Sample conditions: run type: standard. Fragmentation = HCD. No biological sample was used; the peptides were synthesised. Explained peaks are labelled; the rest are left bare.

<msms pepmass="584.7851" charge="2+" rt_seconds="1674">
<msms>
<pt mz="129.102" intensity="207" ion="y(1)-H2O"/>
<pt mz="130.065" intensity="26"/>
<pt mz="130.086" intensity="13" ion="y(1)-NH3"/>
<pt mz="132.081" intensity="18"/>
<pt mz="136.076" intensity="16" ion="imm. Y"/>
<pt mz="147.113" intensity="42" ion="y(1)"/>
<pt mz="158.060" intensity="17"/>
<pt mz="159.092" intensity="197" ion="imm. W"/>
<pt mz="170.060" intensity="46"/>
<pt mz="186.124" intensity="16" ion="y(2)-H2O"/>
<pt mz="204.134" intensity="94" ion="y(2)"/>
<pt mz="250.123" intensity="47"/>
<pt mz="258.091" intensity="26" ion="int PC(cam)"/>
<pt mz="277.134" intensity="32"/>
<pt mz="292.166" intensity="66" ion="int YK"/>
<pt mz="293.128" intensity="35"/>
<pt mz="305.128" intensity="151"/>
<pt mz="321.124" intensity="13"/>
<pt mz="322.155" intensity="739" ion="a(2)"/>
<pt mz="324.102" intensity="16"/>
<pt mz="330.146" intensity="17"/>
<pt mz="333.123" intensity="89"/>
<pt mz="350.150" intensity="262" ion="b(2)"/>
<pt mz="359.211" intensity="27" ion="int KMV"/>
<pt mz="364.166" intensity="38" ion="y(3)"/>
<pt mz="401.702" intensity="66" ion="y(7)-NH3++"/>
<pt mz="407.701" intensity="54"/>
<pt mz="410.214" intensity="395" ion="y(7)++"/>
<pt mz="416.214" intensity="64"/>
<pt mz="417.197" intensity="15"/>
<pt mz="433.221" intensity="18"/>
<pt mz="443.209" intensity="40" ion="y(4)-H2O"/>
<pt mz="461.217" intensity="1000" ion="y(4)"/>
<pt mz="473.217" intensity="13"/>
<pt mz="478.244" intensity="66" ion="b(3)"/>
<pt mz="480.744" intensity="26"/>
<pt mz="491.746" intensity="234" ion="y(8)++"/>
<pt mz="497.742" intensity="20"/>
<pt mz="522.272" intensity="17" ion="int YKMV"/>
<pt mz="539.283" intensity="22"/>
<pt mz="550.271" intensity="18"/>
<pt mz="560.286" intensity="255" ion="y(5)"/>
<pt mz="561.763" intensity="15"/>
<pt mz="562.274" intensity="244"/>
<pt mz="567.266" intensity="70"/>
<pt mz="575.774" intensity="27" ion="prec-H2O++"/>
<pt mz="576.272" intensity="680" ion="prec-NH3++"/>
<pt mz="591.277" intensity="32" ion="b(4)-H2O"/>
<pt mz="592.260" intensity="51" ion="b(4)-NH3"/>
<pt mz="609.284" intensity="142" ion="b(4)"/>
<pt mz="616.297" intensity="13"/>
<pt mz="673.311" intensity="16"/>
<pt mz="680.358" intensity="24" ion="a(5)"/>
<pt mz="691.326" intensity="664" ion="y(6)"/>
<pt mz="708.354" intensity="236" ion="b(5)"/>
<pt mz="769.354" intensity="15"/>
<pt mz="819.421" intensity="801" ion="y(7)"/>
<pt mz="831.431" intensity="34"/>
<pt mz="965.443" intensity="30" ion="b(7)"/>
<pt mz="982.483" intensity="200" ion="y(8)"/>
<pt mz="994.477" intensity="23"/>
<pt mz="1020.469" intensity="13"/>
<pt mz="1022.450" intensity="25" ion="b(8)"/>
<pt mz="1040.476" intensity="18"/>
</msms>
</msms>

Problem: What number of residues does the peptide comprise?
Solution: A total of 9 residues.

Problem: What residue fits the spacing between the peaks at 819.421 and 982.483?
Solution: The step is 163.062; tyrosine (Y) has residue mass 163.063 and matches it.

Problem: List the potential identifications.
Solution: WYKMVPC(cam)GK (confidence 99%)